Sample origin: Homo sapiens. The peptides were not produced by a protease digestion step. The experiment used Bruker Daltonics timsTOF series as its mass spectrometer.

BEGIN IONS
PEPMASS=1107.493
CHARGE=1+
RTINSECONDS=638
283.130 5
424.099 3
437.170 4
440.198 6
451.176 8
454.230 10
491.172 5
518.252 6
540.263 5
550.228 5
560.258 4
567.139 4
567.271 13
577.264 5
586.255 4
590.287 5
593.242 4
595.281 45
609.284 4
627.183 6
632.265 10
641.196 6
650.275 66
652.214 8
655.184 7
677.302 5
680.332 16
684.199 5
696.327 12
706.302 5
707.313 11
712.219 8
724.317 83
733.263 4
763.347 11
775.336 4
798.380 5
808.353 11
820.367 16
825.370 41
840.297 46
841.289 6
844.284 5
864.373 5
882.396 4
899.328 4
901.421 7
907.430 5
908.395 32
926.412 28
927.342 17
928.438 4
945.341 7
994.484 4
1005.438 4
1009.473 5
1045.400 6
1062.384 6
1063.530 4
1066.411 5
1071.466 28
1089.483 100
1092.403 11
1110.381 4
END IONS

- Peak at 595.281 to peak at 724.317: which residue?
  Subtraction gives 129.036, which matches the residue mass of glutamate (E) (129.043).

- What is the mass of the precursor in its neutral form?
  1106.486 Da, calculated as (m/z − 1.00728) × 1.

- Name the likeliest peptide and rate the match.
  ESAGIHETTY
Est. probability: 99%

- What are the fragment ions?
  m/z 283.13: y2
m/z 577.26: b6-H2O
m/z 595.28: b6
m/z 632.27: y5-H2O
m/z 650.28: y5
m/z 696.33: a7
m/z 706.30: b7-H2O
m/z 724.32: b7
m/z 763.35: y6
m/z 820.37: y7
m/z 825.37: b8
m/z 908.40: b9-H2O
m/z 926.41: b9
m/z 1089.48: precursor-H2O